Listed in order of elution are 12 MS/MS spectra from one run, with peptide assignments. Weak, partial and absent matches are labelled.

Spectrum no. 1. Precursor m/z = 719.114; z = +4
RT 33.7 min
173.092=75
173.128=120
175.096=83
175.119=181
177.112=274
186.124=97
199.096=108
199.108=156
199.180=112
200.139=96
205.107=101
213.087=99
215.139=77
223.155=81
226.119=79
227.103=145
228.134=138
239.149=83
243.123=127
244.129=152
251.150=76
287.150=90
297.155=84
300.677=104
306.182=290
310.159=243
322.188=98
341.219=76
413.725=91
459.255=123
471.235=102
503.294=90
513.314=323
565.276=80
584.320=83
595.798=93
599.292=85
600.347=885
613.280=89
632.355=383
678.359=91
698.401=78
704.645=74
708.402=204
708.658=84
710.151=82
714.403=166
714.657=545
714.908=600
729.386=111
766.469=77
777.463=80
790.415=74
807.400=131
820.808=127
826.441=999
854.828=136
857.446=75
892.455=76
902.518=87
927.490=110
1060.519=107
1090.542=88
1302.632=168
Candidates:
1. [+57.0215]-LYHLSQFNHVFKPDYTPEPSQIR (uncertain)
2. LYH[+57.0215]LSQFNHVFKPDYTPEPSQIR (outside chance)
Positional isomers that this scan does not fully resolve.
Measured neutral mass: 2872.427 Da
Interpreted peaks (first sequence): 175.119 = y1, 300.677 = y5++, 306.182 = a2, 413.725 = y7++, 471.235 = b3, 503.294 = y4, 584.320 = b4, 599.292 = b9++, 600.347 = y5, 729.386 = y6, 826.441 = y7, 892.455 = b14++, 927.490 = y8, 1060.519 = b8, 1090.542 = y9, 1302.632 = y11

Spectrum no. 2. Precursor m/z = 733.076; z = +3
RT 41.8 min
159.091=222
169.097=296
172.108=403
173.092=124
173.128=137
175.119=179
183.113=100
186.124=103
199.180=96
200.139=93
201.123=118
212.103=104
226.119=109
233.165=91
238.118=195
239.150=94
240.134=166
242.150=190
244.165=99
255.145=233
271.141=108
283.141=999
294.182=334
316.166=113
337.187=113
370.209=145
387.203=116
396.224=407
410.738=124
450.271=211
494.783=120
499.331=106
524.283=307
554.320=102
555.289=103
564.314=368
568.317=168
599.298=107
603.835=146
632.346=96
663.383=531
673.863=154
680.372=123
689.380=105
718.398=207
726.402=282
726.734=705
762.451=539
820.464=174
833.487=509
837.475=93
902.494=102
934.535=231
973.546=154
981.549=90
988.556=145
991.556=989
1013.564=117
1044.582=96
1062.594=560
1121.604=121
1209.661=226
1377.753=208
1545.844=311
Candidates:
1. [+57.0215]-PQLQKPAPAFAGTAVVNGVFK (favoured)
Measured neutral mass: 2196.206 Da
Interpreted peaks: 169.097 = internal PA, 173.092 = internal TA, 240.134 = internal APA, 242.150 = internal QL, 255.145 = a2, 271.141 = internal VNG, 283.141 = b2, 294.182 = y2, 316.166 = internal PAF, 337.187 = internal PAPA, 370.209 = internal QLQ, 387.203 = internal APAF, 396.224 = b3, 410.738 = b7++, 450.271 = y4, 494.783 = b9++, 524.283 = b4, 555.289 = internal PAPAFA, 564.314 = y5, 568.317 = b10++, 603.835 = b11++, 632.346 = b12++, 663.383 = y6, 673.863 = b13-H2O++, 680.372 = y14-H2O++, 689.380 = y14++, 762.451 = y7, 820.464 = b7, 833.487 = y8, 837.475 = y17++, 934.535 = y9, 973.546 = y10-H2O, 988.556 = b9, 991.556 = y10, 1013.564 = y20-NH3++, 1044.582 = y11-H2O, 1062.594 = y11, 1209.661 = y12, 1377.753 = y14, 1545.844 = y16

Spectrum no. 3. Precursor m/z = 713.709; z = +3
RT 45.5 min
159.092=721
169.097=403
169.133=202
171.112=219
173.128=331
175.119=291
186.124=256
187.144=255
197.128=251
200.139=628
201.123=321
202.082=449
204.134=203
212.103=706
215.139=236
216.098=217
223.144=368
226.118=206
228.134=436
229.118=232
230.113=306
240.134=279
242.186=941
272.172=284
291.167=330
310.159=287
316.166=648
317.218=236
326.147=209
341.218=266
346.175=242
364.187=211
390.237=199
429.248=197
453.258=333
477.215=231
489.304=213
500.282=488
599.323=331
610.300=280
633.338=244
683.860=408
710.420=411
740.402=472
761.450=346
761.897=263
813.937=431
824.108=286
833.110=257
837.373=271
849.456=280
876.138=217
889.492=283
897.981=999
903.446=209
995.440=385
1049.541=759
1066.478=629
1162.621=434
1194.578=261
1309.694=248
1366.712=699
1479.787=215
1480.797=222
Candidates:
1. AASNPAFLGFIC[+57.0215]QSTQKAVK with an M+1 precursor (secure)
Modified residues: carbamidomethylation on C12 | Share of listed intensity explained: 36% | Cleavages seen: 11 of 19 | Protein: HEAT repeat-containing protein 1 homolog (Heatr1, Q9VM75) | Position in protein: 183-202 | Measured neutral mass: 2138.105 Da (M+1 peak)
Interpreted peaks: 212.103 = b3-H2O, 230.113 = b3, 316.166 = internal PAF, 317.218 = y3, 326.147 = b4-H2O, 429.248 = internal PAFL, 633.338 = internal PAFLGF, 683.860 = y12++, 740.402 = y13++, 761.450 = y7, 813.937 = y14++, 849.456 = y15++, 897.981 = y16++, 1049.541 = y9, 1162.621 = y10, 1309.694 = y11, 1366.712 = y12, 1479.787 = y13, 1480.797 = y13 iso1

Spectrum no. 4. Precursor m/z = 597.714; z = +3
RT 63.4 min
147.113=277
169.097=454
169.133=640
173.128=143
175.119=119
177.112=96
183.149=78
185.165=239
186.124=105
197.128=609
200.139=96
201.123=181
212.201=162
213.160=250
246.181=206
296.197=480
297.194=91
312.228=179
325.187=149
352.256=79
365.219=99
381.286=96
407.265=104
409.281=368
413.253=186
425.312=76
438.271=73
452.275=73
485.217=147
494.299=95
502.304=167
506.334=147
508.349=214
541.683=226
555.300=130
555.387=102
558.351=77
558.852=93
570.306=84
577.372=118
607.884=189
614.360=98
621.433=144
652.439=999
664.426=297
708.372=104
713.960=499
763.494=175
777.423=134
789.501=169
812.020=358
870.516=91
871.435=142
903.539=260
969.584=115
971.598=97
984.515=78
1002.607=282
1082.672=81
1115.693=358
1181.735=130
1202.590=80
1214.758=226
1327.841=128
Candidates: unknown
Measured neutral mass: 1790.120 Da

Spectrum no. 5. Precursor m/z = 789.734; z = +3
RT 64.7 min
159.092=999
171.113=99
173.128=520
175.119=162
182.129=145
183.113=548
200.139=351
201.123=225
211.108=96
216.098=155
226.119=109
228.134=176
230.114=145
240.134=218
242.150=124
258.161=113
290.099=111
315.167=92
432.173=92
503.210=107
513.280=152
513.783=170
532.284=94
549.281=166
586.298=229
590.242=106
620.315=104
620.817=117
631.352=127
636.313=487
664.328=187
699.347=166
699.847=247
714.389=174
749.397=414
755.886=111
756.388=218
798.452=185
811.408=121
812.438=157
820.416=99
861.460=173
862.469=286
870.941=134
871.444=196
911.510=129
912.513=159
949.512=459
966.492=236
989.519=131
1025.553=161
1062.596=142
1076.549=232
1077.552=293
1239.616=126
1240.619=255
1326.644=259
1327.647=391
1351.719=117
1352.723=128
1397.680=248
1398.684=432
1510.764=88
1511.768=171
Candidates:
1. SSDAAASPQSISTTISLLSTLC[+57.0215]R with an M+1 precursor (secure)
Modified residues: carbamidomethylation on C22 | Share of listed intensity explained: 19% | Cleavages seen: 11 of 22 | Protein: E3 ubiquitin-protein ligase Ufd4 (Ufd4, Q9VL06) | Position in protein: 291-313 | Measured neutral mass: 2366.180 Da (M+1 peak)
Interpreted peaks: 175.119 = y1, 290.099 = b3, 432.173 = b5, 503.210 = b6, 549.281 = y4, 590.242 = b7, 636.313 = y5, 749.397 = y6, 949.512 = y8, 1062.596 = y9, 1351.719 = y12, 1352.723 = y12 iso1

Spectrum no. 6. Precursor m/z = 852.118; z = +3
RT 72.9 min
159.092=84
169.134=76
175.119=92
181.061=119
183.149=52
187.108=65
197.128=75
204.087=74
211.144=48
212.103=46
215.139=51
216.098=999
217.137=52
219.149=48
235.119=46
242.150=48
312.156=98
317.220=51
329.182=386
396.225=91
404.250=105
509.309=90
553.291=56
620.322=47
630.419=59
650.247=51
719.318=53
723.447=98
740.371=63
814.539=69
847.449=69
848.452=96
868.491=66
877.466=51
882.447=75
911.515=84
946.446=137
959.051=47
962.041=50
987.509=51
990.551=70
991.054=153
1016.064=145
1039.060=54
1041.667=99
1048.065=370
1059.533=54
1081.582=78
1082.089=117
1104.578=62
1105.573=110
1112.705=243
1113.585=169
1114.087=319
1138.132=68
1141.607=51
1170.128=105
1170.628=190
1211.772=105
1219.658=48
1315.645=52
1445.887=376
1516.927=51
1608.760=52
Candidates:
1. SQLMN[+0.9840]GTSM[+15.9949]AAPHVAGAVALLISGLK (probable)
Modified residues: deamidation on N5 and oxidation on M9 | Share of listed intensity explained: 68% | Cleavages seen: 15 of 25 | Protein: Tripeptidyl-peptidase 2 (TppII, Q9V6K1) | Position in protein: 542-567 | Measured neutral mass: 2553.332 Da
Interpreted peaks: 216.098 = b2, 235.119 = internal PH, 242.150 = internal QL, 312.156 = b3-NH3, 317.220 = y3, 329.182 = b3, 404.250 = y4, 630.419 = y6, 723.447 = y15++, 814.539 = y8, 911.515 = y19++, 962.041 = y20++, 990.551 = y21++, 991.054 = y21++ iso1, 1016.064 = y22-CH4SO++, 1039.060 = y22-H2O++, 1041.667 = y11, 1048.065 = y22++, 1081.582 = y23-CH4SO++, 1082.089 = y23-CH4SO++ iso1, 1104.578 = y23-H2O++, 1112.705 = y12, 1113.585 = y23++, 1114.087 = y23++ iso1, 1138.132 = y24-CH4SO++, 1170.128 = y24++, 1170.628 = y24++ iso1, 1211.772 = y13, 1445.887 = y15, 1516.927 = y16

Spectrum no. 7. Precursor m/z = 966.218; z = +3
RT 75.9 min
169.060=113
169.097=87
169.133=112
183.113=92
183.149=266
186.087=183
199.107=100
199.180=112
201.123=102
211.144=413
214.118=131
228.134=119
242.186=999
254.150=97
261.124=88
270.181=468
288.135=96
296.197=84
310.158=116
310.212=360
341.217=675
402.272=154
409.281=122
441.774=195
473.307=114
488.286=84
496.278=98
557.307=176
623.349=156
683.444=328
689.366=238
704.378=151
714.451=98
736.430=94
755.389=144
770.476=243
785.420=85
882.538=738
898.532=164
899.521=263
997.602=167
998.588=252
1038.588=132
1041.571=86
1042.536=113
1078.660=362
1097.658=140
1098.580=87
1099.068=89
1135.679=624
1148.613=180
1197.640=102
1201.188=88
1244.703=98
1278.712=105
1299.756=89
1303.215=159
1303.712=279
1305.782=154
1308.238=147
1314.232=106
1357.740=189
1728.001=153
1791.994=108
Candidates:
1. [+57.0215]-LVAFSFVGVKPEIM[+15.9949]GIGPVPAIQNVLK (uncertain)
Measured neutral mass: 2895.632 Da
Interpreted peaks: 169.097 = internal PA, 214.118 = internal NV, 228.134 = internal GIG, 242.186 = a2, 254.150 = internal GPV, 261.124 = internal IM[+15.9949], 270.181 = b2, 341.217 = b3, 441.774 = y8++, 473.307 = y4, 488.286 = b4, 557.307 = b5-H2O, 623.349 = internal PAIQNV, 704.378 = b6-H2O, 714.451 = y6, 882.538 = y8, 1038.588 = y20++, 1078.660 = y10, 1135.679 = y11, 1278.712 = y24++, 1305.782 = y13, 1314.232 = y25++, 1728.001 = y17-CH4SO, 1791.994 = y17

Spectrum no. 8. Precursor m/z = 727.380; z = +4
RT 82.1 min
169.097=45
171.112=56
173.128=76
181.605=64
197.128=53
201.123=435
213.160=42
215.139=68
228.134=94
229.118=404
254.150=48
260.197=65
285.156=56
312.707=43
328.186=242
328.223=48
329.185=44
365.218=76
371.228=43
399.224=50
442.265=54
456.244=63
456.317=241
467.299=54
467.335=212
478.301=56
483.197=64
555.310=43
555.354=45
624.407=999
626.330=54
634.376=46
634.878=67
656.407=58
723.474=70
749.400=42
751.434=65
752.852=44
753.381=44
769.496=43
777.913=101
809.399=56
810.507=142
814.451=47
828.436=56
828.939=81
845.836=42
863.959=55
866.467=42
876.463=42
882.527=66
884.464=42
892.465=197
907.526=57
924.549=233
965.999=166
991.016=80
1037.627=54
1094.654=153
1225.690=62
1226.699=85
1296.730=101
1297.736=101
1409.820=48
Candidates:
1. SSFNGIVATVFGATGFVGRYVC[+57.0215]NK[+57.0215]LGK (outside chance)
2. SSFNGIVATVFGATGFVGRYVC[+57.0215]NKLGK[+57.0215] (outside chance)
Positional isomers that this scan does not fully resolve.
Measured neutral mass: 2905.491 Da
Interpreted peaks (first sequence): 626.330 = y10++, 749.400 = y12++, 777.913 = y13++, 828.436 = y14++, 828.939 = y14++ iso1, 863.959 = y15++, 892.465 = y16++, 965.999 = y17++

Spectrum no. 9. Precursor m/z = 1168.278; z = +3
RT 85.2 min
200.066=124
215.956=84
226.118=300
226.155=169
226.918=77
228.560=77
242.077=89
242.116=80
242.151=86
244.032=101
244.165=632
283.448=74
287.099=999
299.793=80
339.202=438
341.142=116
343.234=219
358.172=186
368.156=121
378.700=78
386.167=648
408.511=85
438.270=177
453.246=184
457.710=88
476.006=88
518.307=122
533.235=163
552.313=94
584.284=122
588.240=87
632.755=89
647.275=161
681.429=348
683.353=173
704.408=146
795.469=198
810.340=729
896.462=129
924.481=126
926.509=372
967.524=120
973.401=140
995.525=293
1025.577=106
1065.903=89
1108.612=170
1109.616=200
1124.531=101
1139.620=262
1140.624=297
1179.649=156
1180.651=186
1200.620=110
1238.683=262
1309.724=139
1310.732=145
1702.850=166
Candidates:
1. [+57.0215]-DNVFNYYIPLHGLVSYGALAVNVMNPQIVPK (favoured)
Measured neutral mass: 3501.812 Da
Interpreted peaks: 226.118 = internal PQ, 226.155 = y2-H2O, 242.151 = internal QI, 244.165 = y2, 287.099 = b2, 339.202 = internal PQI, 343.234 = y3, 358.172 = a3, 368.156 = b3-H2O, 386.167 = b3, 438.270 = internal PQIV, 453.246 = internal NPQI, 518.307 = internal PLHGL, 533.235 = b4, 588.240 = internal FNYY, 647.275 = b5, 681.429 = y6, 795.469 = y7, 810.340 = b6, 926.509 = y8, 973.401 = b7, 1025.577 = y9, 1139.620 = y10, 1140.624 = y10 iso1, 1238.683 = y11, 1309.724 = y12, 1310.732 = y12 iso1, 1702.850 = b14

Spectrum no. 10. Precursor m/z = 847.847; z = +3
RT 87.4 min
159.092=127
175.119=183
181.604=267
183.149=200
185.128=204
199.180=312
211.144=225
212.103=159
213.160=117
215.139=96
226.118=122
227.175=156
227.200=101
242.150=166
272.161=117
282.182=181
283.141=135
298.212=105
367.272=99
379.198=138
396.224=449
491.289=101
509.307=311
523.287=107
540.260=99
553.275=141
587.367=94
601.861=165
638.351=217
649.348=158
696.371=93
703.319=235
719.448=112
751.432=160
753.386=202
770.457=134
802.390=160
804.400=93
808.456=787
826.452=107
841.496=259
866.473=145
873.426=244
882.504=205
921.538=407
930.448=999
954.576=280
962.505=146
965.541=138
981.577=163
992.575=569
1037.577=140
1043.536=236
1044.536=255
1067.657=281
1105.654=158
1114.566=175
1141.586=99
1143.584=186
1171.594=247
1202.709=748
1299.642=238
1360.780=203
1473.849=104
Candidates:
1. LTKWQLALILGTPLAIGLGTYAVK with an M+1 precursor (secure)
Modified residues: none | Share of listed intensity explained: 38% | Cleavages seen: 13 of 23 | Protein: RE66761p (Tom70, Q8MT29) | Position in protein: 12-35 | Measured neutral mass: 2540.519 Da (M+1 peak)
Interpreted peaks: 159.092 = imm W, 215.139 = b2, 242.150 = internal AIG, 272.161 = internal LGT, 282.182 = internal PLA, 298.212 = internal LAL, 601.861 = y12++, 638.351 = y6, 751.432 = y7, 770.457 = b6, 808.456 = y8, 841.496 = b7, 921.538 = y9, 954.576 = b8, 992.575 = y10, 1067.657 = b9, 1105.654 = y11, 1202.709 = y12, 1360.780 = y14

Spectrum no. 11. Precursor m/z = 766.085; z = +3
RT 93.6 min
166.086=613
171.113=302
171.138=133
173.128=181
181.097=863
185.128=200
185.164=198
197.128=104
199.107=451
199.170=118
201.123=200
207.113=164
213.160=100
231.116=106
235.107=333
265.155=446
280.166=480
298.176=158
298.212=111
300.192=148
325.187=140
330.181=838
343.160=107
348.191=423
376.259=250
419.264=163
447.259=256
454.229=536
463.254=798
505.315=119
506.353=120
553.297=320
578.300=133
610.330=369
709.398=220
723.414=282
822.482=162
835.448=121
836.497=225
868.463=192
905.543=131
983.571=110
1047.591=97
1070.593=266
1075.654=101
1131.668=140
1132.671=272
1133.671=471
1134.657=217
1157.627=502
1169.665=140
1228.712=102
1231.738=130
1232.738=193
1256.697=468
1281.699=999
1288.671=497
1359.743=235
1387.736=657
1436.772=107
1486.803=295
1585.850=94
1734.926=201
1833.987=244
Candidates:
1. FSIVMSSFLLRPLNEVPTVF (probable)
Modified residues: none | Share of listed intensity explained: 42% | Cleavages seen: 9 of 19 | Measured neutral mass: 2295.233 Da | Specificity: one end was not made by the enzyme
Interpreted peaks: 166.086 = y1, 207.113 = a2, 235.107 = b2, 265.155 = y2, 280.166 = internal VPT-H2O, 298.176 = internal VPT, 300.192 = internal SIV, 325.187 = internal PLN, 330.181 = b3-H2O, 343.160 = internal NEV, 348.191 = b3, 419.264 = a4, 447.259 = b4, 454.229 = internal PLNE, 463.254 = y4, 553.297 = internal PLNEV, 578.300 = b5, 1281.699 = b11, 1734.926 = b15, 1833.987 = b16

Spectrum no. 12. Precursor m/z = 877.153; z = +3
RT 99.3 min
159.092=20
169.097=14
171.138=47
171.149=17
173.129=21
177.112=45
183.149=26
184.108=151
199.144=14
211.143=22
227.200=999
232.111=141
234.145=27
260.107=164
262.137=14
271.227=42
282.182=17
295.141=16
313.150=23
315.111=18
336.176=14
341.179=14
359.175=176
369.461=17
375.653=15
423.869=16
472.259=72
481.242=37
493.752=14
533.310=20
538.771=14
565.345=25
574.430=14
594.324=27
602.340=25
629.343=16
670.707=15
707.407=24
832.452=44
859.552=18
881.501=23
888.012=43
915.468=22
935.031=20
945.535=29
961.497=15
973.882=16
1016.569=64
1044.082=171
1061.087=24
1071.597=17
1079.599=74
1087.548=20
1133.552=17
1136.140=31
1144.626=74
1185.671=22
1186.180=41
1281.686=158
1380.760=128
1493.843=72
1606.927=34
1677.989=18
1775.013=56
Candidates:
1. [+57.0215]-AMVLAPTNPALIVHQAIMVLQWR (favoured)
Measured neutral mass: 2628.437 Da
Interpreted peaks: 159.092 = imm W, 169.097 = internal AP, 232.111 = a2, 260.107 = b2, 282.182 = internal LAP, 295.141 = internal PTN-H2O, 313.150 = internal PTN, 359.175 = b3, 472.259 = b4, 481.242 = internal PTNPA, 594.324 = internal PTNPAL, 602.340 = y4, 832.452 = y6, 888.012 = y15++, 945.535 = y7, 1016.569 = y8, 1044.082 = y18++, 1079.599 = y19++, 1136.140 = y20++, 1144.626 = y9, 1185.671 = y21++, 1186.180 = y21++ iso1, 1281.686 = y10, 1380.760 = y11, 1493.843 = y12, 1606.927 = y13, 1775.013 = y15

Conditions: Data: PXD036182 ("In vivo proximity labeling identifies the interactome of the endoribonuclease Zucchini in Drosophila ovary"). The biological material was derived from Drosophila melanogaster. Digestion protease: trypsin. Measured on Orbitrap Eclipse (HCD).